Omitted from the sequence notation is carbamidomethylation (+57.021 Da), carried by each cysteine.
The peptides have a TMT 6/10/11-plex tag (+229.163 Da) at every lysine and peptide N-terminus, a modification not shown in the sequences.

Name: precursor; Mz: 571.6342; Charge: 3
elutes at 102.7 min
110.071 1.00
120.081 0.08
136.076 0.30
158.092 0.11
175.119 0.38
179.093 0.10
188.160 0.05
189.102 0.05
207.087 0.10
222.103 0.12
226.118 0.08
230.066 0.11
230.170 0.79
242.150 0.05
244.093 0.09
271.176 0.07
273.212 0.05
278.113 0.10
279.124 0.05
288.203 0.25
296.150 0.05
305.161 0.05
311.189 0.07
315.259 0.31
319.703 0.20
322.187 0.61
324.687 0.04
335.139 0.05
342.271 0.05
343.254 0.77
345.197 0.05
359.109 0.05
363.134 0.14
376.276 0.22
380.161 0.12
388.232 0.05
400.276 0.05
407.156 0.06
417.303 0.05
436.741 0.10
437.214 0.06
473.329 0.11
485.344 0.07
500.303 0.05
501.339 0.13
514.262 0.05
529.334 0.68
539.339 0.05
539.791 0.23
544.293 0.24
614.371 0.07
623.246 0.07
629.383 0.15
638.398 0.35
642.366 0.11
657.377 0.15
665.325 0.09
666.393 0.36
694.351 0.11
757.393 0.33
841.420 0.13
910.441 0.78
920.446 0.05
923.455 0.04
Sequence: IWHHS(-18.01)FYNELR
Match probability: 0.90
Competing matches: none in contention
Elemental formula: C79[13C]4H114N21[15N]O18; Calculated mass: 1711.8786 Da; Error: +1.3 ppm; Explained intensity: 64%; Precursor neutral mass: 1711.881 Da
Labelled peaks:
110.071 1.00 [imm(H)]
120.081 0.08 [imm(F)]
136.076 0.30 [imm(Y)]
158.092 0.11 [y1-NH3]
175.119 0.38 [y1]
179.093 0.10 [internal HS(-18.01)-CO]
188.160 0.05 [?]
189.102 0.05 [?]
207.087 0.10 [internal HS(-18.01)]
222.103 0.12 [?]
226.118 0.08 [?]
230.066 0.11 [?]
230.170 0.79 [tag ion]
242.150 0.05 [?]
244.093 0.09 [internal NE]
271.176 0.07 [y2-NH3]
273.212 0.05 [?]
278.113 0.10 [internal YN]
279.124 0.05 [?]
288.203 0.25 [y2]
296.150 0.05 [?]
305.161 0.05 [?]
311.189 0.07 [?]
315.259 0.31 [a1]
319.703 0.20 [?]
322.187 0.61 [?]
324.687 0.04 [?]
335.139 0.05 [?]
342.271 0.05 [?]
343.254 0.77 [b1]
345.197 0.05 [?]
359.109 0.05 [?]
363.134 0.14 [?]
376.276 0.22 [?]
380.161 0.12 [internal S(-18.01)FY]
388.232 0.05 [?]
400.276 0.05 [?]
407.156 0.06 [internal YNE]
417.303 0.05 [?]
436.741 0.10 [b5++]
437.214 0.06 [?]
473.329 0.11 [?]
485.344 0.07 [?]
500.303 0.05 [?]
501.339 0.13 [a2]
514.262 0.05 [y4-NH3]
529.334 0.68 [b2]
539.339 0.05 [?]
539.791 0.23 [?]
544.293 0.24 [?]
614.371 0.07 [?]
623.246 0.07 [?]
629.383 0.15 [?]
638.398 0.35 [a3]
642.366 0.11 [?]
657.377 0.15 [?]
665.325 0.09 [?]
666.393 0.36 [b3]
694.351 0.11 [y5]
757.393 0.33 [?]
841.420 0.13 [y6]
910.441 0.78 [y7]
920.446 0.05 [?]
923.455 0.04 [?]

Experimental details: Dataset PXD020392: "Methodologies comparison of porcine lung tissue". Material from Sus scrofa domesticus was analysed. The sample was digested using trypsin. Acquisition: HCD on Orbitrap Fusion Lumos.